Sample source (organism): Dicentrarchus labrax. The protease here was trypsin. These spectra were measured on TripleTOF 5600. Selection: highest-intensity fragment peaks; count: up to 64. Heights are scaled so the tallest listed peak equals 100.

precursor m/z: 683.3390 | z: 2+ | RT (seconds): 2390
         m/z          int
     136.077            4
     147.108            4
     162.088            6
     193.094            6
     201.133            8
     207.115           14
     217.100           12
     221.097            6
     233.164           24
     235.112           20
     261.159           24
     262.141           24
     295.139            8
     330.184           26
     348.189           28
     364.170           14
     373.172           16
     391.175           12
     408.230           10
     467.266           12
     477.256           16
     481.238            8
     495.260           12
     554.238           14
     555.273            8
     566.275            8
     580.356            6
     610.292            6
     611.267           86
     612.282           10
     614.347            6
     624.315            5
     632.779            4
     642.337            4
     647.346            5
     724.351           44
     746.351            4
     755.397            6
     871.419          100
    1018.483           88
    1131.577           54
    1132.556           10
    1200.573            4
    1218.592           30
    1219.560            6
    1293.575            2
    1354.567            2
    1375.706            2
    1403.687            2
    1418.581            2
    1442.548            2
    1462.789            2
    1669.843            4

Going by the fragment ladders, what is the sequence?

The precursor m/z of 683.3390 at charge 2+ translates to a neutral mass of 1364.663 Da.

Starting from water plus a proton (19.018), the y series reads from the C-terminus:
y2 262.141: +243.123 = possibly D + K, or R + S (order not shown)
y3 391.175: +129.034 = E
y4 554.238: +163.063 = Y
y5 611.267: +57.029 = G
y6 724.351: +113.084 = L/I
y7 871.419: +147.068 = F
y8 1018.483: +147.064 = F
y9 1131.577: +113.094 = L/I
y10 1218.592: +87.015 = S
From the end of the y ladder to the whole peptide (MH+): 147.08 = F

From the N-terminus, the b series, with one proton (1.007) as its origin:
b2 235.112: +234.105 = possibly A + Y, or F + S, or H + P (order not shown)
b3 348.189: +113.077 = L/I
b4 495.260: +147.071 = F
b5 642.337: +147.077 = F
b? 1219.560: +577.223 = an unread stretch
(MH+ - H2O) less the final b ion: 128.10 = K

From b 1219.560, y 262.141 and the neutral mass: 115.02 = D

Match: FSLFFLGYEDK, calculated mass 1364.665 Da. These steps cannot tell L from I.

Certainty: 0.99
Peak identities:
y7: 871.419
y8: 1018.483
y5: 611.267
y9: 1131.577
y6: 724.351
y10: 1218.592
b3: 348.189
b3-18: 330.184
internal-LF-28: 233.164
internal-LF: 261.159
y2: 262.141
b2: 235.112
y3-18: 373.172
b4-18: 477.256
a2: 207.115
y4: 554.238
b2-18: 217.100
y3: 391.175
b4: 495.260
a4: 467.266
internal-LFF: 408.230
b10: 1219.560
b5-18: 624.315
imm. Y: 136.077
b5: 642.337
y10-18: 1200.573